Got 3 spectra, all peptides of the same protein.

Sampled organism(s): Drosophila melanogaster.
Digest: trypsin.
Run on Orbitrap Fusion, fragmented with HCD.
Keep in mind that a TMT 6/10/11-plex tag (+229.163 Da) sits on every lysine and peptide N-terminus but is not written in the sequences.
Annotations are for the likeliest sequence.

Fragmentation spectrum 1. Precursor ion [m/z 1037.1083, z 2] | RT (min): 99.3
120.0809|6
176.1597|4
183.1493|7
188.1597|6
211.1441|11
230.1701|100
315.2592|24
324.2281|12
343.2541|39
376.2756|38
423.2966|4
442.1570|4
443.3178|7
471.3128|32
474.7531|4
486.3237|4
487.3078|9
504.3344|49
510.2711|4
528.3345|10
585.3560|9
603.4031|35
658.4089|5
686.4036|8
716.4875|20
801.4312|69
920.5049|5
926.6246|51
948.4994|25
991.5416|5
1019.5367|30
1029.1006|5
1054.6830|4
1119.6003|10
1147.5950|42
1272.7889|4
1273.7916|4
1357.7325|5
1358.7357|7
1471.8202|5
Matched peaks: immonium F at 120.0809 | PL-CO internal at 183.1493 | PL internal at 211.1441 | cleaved tag at 230.1701 | a1 at 315.2592 | PLL internal at 324.2281 | b1 at 343.2541 | y1 at 376.2756 | PLLV internal at 423.2966 | a2 at 443.3178 | b2 at 471.3128 | y2-H2O at 486.3237 | y2-NH3 at 487.3078 | y2 at 504.3344 | b3 at 528.3345 | b4 at 585.3560 | y3 at 603.4031 | a5 at 658.4089 | b5 at 686.4036 | y4 at 716.4875 | b6 at 801.4312 | a7 at 920.5049 | y6 at 926.6246 | b7 at 948.4994 | a8 at 991.5416 | b8 at 1019.5367 | y7 at 1054.6830 | a9 at 1119.6003 | b9 at 1147.5950 | y9 at 1272.7889 | y9 13C at 1273.7916 | b11 at 1357.7325 | b11 13C at 1358.7357
Sequences that fit:
- LQGGTDFAQPLLVQK, probability 0.99

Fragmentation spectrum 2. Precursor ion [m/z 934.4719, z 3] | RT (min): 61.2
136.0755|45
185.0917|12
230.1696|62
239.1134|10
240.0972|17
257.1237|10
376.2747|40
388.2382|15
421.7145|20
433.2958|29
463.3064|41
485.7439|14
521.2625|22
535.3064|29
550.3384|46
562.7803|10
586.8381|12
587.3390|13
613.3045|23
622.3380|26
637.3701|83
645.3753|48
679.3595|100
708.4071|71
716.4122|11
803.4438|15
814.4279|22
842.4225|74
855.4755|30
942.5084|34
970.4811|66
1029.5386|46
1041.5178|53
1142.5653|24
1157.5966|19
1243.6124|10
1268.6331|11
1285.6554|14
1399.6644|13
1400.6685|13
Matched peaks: immonium Y at 136.0755 | cleaved tag at 230.1696 | QQ internal at 257.1237 | y1 at 376.2747 | b2 at 388.2382 | y2 at 463.3064 | b3 at 535.3064 | y3 at 550.3384 | b4 at 622.3380 | y4 at 637.3701 | b5 at 679.3595 | y5 at 708.4071 | a6 at 814.4279 | b6 at 842.4225 | y6 at 855.4755 | y7 at 942.5084 | b7 at 970.4811 | y8 at 1029.5386 | b8 at 1041.5178 | b9 at 1142.5653 | y9 at 1157.5966 | b10 at 1243.6124 | y10-NH3 at 1268.6331 | y10 at 1285.6554 | b12-H2O at 1399.6644 | b12-H2O 13C at 1400.6685
Sequences that fit:
- SAFSGYQATTSSVQQSSFASSSK, probability 0.99

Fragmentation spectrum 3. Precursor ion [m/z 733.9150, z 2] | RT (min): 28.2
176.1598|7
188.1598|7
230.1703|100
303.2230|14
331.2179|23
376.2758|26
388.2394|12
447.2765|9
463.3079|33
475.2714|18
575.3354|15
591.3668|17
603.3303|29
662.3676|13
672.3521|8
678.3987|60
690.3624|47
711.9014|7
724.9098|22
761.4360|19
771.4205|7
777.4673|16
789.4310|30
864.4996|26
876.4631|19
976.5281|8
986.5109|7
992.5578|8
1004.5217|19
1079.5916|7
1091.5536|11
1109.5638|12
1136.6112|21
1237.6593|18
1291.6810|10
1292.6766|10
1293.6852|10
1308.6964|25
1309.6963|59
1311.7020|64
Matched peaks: cleaved tag at 230.1703 | a1 at 303.2230 | b1 at 331.2179 | y1 at 376.2758 | b2 at 388.2394 | a3 at 447.2765 | y2 at 463.3079 | b3 at 475.2714 | a4 at 575.3354 | y3 at 591.3668 | b4 at 603.3303 | a5 at 662.3676 | b5-H2O at 672.3521 | y4 at 678.3987 | b5 at 690.3624 | precursor-H2O^2 at 724.9098 | a6 at 761.4360 | b6-H2O at 771.4205 | y5 at 777.4673 | b6 at 789.4310 | y6 at 864.4996 | b7 at 876.4631 | a8 at 976.5281 | b8-H2O at 986.5109 | y7 at 992.5578 | b8 at 1004.5217 | y8 at 1079.5916 | b9 at 1091.5536 | y9 at 1136.6112
Sequences that fit:
- TGSQSVSQSK, probability 0.99

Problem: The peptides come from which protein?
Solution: PDZ and LIM domain protein Zasp (Zasp52, A1ZA47).